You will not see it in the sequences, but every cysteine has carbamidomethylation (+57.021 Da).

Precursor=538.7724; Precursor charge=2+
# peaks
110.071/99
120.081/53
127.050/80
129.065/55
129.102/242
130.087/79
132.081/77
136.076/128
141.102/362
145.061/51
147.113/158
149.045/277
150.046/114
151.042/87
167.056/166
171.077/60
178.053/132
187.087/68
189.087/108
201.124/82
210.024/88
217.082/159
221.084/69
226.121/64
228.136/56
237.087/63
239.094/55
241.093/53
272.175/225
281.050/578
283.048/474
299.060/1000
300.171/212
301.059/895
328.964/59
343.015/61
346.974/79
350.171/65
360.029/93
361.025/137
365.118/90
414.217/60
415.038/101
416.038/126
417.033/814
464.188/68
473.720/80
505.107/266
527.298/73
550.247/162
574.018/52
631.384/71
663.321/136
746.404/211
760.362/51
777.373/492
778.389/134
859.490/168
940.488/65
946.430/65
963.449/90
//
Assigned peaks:
y7 777.373
y1-H2O 129.102
a2 272.175
b2 300.171
y5 550.247
y1 147.113
y8 963.449
y8-NH3^2 473.720
y1-NH3 130.087
b4 527.298
y8-NH3 946.430
b3 414.217
Match: LWNLSSNDK [99%]
Mods: none; Molecular formula: C47H73N13O16; Monoisotopic mass: 1075.5298 Da; Matched intensity: 19%; Backbone bonds with an ion: 5 of 8; Protein: Plakophilin-2 (PKP2, Q99959); Location: 506-514; Termini: one end was not made by the enzyme; Residues the ladder does not order: S5-D8

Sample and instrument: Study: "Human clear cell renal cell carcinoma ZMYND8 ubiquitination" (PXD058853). The sample was prepared from Homo sapiens. Conditions of this sample: strain: HEK293T; material: cell lysate immunoprecipitate; genotype: overexpression of tagged ZMYND8, ubiquitin and SPOP. The sample was digested using trypsin. Mass spectrometer used: LTQ Orbitrap Elite. Multiply charged fragments may be listed at their singly charged m/z, since the data were charge-deconvoluted.